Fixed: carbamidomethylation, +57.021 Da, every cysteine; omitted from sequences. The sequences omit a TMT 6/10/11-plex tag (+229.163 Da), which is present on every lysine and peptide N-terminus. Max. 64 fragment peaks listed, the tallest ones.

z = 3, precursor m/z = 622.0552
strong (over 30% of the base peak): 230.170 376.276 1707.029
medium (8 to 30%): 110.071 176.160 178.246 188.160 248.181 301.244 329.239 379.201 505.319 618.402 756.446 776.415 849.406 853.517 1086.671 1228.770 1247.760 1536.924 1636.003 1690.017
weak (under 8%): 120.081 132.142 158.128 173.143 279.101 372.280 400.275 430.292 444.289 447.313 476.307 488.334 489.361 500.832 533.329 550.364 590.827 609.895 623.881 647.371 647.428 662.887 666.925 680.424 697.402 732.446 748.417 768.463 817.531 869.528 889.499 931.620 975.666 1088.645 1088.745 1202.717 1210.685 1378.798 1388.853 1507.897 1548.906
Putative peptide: VFGNEIKLEK
Certainty: confident, 99%
Mods: only the fixed ones
Elemental formula: C78[13C]12H149N16[15N]3O22
Explained intensity: 42%
Bond coverage: 9 of 9
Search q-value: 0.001
Taxon: Homo sapiens
Observed mass: 1863.144 Da
Peak labels: 120.081 [immonium F], 230.170 [intact tag], 301.244 [a1+], 329.239 [b1+], 376.276 [y1+], 476.307 [b2+], 488.334 [y4++], 505.319 [y2+], 533.329 [b3+], 618.402 [y3+], 623.881 [b7++], 647.371 [b4+], 680.424 [b8++], 748.417 [a5+], 768.463 [y9++], 776.415 [b5+], 889.499 [b6+], 975.666 [y4+], 1088.745 [y5+], 1388.853 [y8+]

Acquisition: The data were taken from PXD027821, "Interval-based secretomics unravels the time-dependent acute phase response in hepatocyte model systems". Taxonomy: Homo sapiens. Sample details: material: secretome (cell culture supernatant). Enzyme used for proteolysis: trypsin. Which instrument? Q Exactive.